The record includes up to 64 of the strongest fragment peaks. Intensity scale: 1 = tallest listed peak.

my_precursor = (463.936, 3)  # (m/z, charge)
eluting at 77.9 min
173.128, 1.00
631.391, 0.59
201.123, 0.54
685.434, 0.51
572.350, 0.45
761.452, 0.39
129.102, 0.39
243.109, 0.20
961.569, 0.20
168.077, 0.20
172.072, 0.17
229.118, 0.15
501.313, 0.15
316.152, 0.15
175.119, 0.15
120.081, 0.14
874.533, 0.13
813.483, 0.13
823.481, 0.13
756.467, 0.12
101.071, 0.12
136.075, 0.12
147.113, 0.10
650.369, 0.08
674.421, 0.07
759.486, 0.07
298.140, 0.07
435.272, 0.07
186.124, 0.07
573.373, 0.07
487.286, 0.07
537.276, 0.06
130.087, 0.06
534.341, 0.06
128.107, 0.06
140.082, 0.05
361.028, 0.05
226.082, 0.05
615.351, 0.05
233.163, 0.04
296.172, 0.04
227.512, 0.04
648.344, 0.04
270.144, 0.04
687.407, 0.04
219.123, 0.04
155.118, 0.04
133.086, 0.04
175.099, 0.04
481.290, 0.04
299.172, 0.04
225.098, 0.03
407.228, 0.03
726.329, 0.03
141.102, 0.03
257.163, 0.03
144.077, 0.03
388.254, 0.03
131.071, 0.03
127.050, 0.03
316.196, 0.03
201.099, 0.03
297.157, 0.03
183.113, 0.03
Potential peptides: {"TVDLSISTK(+57.02)IQK": "fairly confident, 90%"}
Formula: C60H108N16O21
Matched intensity: 43%
Bond coverage: 9 of 11
From protein: ATP synthase subunit 5, mitochondrial (ATP5, P09457)
Residues: 192-203
Protein's organism: Saccharomyces cerevisiae
Residues the ladder does not order: T1-V2, I10-Q11
Assigned peaks: 147.11 (y1), 388.25 (y3), 573.37 (y4), 674.42 (y5), 761.45 (y6), 874.53 (y7), 961.57 (y8), 481.29 (y8^2+), 201.12 (b2), 316.15 (b3), 129.10 (y1-H2O), 130.09 (y1-NH3), 257.16 (y2-H2O), 183.11 (b2-H2O), 298.14 (b3-H2O), 173.13 (a2), 487.29 (internal-ISTK(+57.02)), 101.07 (Imm-Q)

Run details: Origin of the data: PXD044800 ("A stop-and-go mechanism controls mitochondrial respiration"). Sample: Saccharomyces cerevisiae. Protease for the digest: trypsin. Instrument = Orbitrap Exploris 480.